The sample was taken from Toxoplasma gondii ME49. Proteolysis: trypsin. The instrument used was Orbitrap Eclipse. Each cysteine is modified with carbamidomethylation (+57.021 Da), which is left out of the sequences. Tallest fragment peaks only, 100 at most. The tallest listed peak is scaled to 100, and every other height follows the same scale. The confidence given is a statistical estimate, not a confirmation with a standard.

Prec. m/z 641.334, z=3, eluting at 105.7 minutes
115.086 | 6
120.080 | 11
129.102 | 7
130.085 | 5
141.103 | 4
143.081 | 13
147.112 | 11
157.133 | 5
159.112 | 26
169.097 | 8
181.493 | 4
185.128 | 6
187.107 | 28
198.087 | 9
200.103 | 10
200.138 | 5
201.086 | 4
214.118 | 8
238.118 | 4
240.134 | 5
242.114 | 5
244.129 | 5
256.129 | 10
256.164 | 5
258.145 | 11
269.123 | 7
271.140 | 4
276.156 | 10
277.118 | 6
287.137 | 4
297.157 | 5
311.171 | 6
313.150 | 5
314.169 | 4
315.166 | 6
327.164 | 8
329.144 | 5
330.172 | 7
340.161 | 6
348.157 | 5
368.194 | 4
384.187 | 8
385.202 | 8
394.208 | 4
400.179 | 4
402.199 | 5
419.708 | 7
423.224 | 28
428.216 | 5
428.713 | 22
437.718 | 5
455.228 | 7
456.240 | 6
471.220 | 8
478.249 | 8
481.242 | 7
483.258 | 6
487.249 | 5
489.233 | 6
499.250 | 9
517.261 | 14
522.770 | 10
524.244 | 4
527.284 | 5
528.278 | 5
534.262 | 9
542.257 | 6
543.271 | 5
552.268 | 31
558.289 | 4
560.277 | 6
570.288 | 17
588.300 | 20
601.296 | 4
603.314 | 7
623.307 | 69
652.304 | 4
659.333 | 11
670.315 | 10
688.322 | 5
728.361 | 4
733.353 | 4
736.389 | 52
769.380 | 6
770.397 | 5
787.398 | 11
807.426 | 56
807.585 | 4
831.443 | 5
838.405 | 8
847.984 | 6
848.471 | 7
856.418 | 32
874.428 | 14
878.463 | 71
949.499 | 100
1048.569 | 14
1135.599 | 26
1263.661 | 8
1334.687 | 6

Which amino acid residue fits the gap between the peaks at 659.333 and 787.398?
The two peaks differ by 128.065; this matches glutamine (Q), residue mass 128.059.

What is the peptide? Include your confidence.
VSSATAAAQSVAAALAEFEK
Estimated confidence: near certain, 99%
Lower-ranked matches: none

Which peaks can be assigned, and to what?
[(115.086, "internal-AA-CO"), (120.080, "immonium F"), (129.102, "y1-H2O"), (130.085, "y1-NH3"), (143.081, "internal-AA"), (147.112, "y1"), (157.133, "internal-AL-CO"), (159.112, "a2"), (169.097, "b2-H2O"), (185.128, "internal-AL"), (187.107, "b2"), (200.103, "internal-AQ"), (201.086, "internal-AE"), (214.118, "internal-AAA"), (244.129, "internal-ATA"), (256.129, "b3-H2O"), (256.164, "internal-AAL"), (258.145, "y2-H2O"), (269.123, "internal-AQS-H2O"), (271.140, "internal-AAQ"), (276.156, "y2"), (277.118, "internal-EF"), (287.137, "internal-AQS"), (297.157, "internal-QSV-H2O"), (314.169, "internal-LAE"), (315.166, "internal-QSV"), (327.164, "b4-H2O"), (348.157, "internal-AEF"), (423.224, "y3"), (428.216, "b5-H2O"), (499.250, "b6-H2O"), (517.261, "b6"), (534.262, "y4-H2O"), (552.268, "y4"), (570.288, "b7-H2O"), (588.300, "b7"), (623.307, "y5"), (659.333, "b8"), (736.389, "y6"), (769.380, "b9-H2O"), (787.398, "b9"), (807.426, "y7"), (856.418, "b10-H2O"), (874.428, "b10"), (878.463, "y8"), (949.499, "y9"), (1048.569, "y10"), (1135.599, "y11"), (1263.661, "y12"), (1334.687, "y13")]

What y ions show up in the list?
y1, y2, y3, y4, y5, y6, y7, y8, y9, y10, y11, y12 and y13.

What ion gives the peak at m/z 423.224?
m/z: 423.224 | Ion: y3 | Description: the last 3 residues (FEK), charge 1+

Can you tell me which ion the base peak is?
The signal at m/z 949.499 corresponds to y9, namely the last 9 residues (AAALAEFEK), charge 1+.

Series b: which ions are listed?
b2, b6, b7, b8, b9 and b10.